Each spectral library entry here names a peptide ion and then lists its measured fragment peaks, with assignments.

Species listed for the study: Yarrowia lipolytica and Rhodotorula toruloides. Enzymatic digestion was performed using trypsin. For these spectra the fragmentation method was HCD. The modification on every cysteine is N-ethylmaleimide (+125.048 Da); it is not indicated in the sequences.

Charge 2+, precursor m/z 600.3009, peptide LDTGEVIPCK
<peaks>
120.080:0.09
129.101:0.03 "y1-H2O"
136.074:0.07
147.111:0.05 "y1"
157.132:0.03
159.075:0.04 "internal TG"
178.328:0.03
183.112:0.10
185.163:0.06 "internal VI-CO"
199.179:0.03
201.122:0.16 "a2"
213.159:0.03 "internal VI"
219.147:0.09
229.117:0.28 "b2"
247.142:0.04
263.087:0.04
265.117:0.07
267.127:0.03
286.137:0.04 "internal GEV"
288.117:0.05 "internal TGE"
293.112:0.05
326.117:0.08 "internal PC"
330.165:0.05 "b3"
334.123:0.04
352.189:0.03
375.168:0.09 "y2"
387.186:0.10 "b4"
435.177:0.03
452.755:0.07
453.258:0.18
453.759:0.22
472.221:1.00 "y3"
477.241:0.08 "y8-H2O++"
484.738:0.03
486.247:0.05 "y8++"
498.217:0.03 "b5-H2O"
500.265:0.04
502.213:0.05
511.258:0.03
516.232:0.03 "b5"
534.755:0.07 "y9-H2O++"
585.306:0.16 "y4"
587.302:0.03 "a6"
591.295:0.14 "parent-H2O++"
597.286:0.06 "b6-H2O"
615.298:0.09 "b6"
684.374:0.15 "y5"
710.370:0.05 "b7-H2O"
813.417:0.08 "y6"
838.322:0.03
839.324:0.04
857.426:0.03
858.429:0.04
870.438:0.22 "y7"
904.512:0.03
905.505:0.08
906.512:0.13
951.416:0.07
952.413:0.16
968.464:0.03
971.487:0.42 "y8"
986.491:0.07
1068.506:0.05 "y9-H2O"
1086.513:0.18 "y9"
</peaks>
Chance of being right: 99%

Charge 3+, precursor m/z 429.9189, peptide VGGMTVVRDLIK
<peaks>
113.070:0.01
120.080:0.01
129.101:0.13 "a2"
130.085:0.12 "y1-NH3"
136.074:0.01
139.122:0.02
147.111:0.24 "y1"
157.096:0.07 "b2"
161.073:0.01
173.128:0.01
178.311:0.05
178.331:0.03
199.179:0.01
205.099:0.01
214.117:0.02 "b3"
246.091:0.02 "internal GGM"
246.121:0.01
260.195:0.06 "y2"
269.159:0.02
274.115:0.01
329.126:0.02
341.199:0.01
347.137:0.04 "internal GGMT"
354.816:0.02
367.802:0.03
369.802:0.05
369.903:0.03
373.278:0.05 "y3"
375.223:0.01
400.202:0.01
402.249:0.04
408.706:0.01
418.304:0.01
428.194:0.01 "b5-H2O"
451.249:0.06
465.249:0.02
470.279:0.01
472.298:0.09 "y8++"
537.820:0.05 "y9++"
557.330:0.02 "y10-H2O++"
566.329:0.21 "y10++"
585.836:0.04 "y11-H2O++"
594.841:1.00 "y11++"
644.408:0.02 "y5"
684.409:0.02
726.447:0.02 "y6-NH3"
743.476:0.09 "y6"
744.470:0.01
759.385:0.03
797.484:0.03
815.473:0.02
816.400:0.13
842.542:0.09 "y7"
872.464:0.04
901.493:0.03
928.512:0.01
929.485:0.16
943.591:0.12 "y8"
957.555:0.02
985.546:0.05
1014.575:0.07
1042.569:0.22
</peaks>
Chance of being right: 99%

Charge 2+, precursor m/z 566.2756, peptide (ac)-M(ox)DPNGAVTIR
<peaks>
110.070:0.04
120.080:0.11
129.101:0.04
136.074:0.18
147.112:0.04
162.057:0.05 "a1"
175.117:0.16 "y1"
178.312:0.04
185.091:0.07 "internal DP-CO"
190.052:0.69 "b1"
212.101:0.07 "internal PN"
213.085:0.05 "internal DP"
215.138:0.04 "internal TI"
238.120:0.06
239.066:0.03
241.081:0.08 "b2-CH4SO"
243.133:0.04
256.093:0.03
287.067:0.05 "b2-H2O"
288.201:0.05 "y2"
305.079:0.14 "b2"
309.158:0.10
323.133:0.04
327.128:0.03 "internal DPN"
332.123:0.18
340.160:0.04 "internal PNGA"
360.117:0.07
386.134:0.04
389.249:0.23 "y3"
403.160:0.19
405.235:0.04 "y8-H2O++"
405.724:0.10 "y8-NH3++"
414.239:0.41 "y8++"
432.257:0.04
454.234:0.10
462.746:0.04 "y9-H2O++"
463.240:0.09 "y9-NH3++"
471.751:0.10 "y9++"
478.161:0.13
488.318:0.23 "y4"
495.185:0.14
503.184:0.03
520.686:0.10
521.198:0.45
523.756:0.04
525.269:0.03
534.276:0.10 "parent-CH4SO++"
547.284:0.06
549.198:0.05
559.356:0.08 "y5"
573.196:0.10 "b5"
589.296:0.03
616.376:0.29 "y6"
644.232:0.03 "b6"
695.377:0.03
713.393:0.03 "y7-NH3"
730.419:0.27 "y7"
741.391:0.03
810.440:0.07 "y8-NH3"
827.471:1.00 "y8"
827.648:0.05
919.387:0.04
925.471:0.05 "y9-NH3"
942.498:0.54 "y9"
</peaks>
Chance of being right: 99%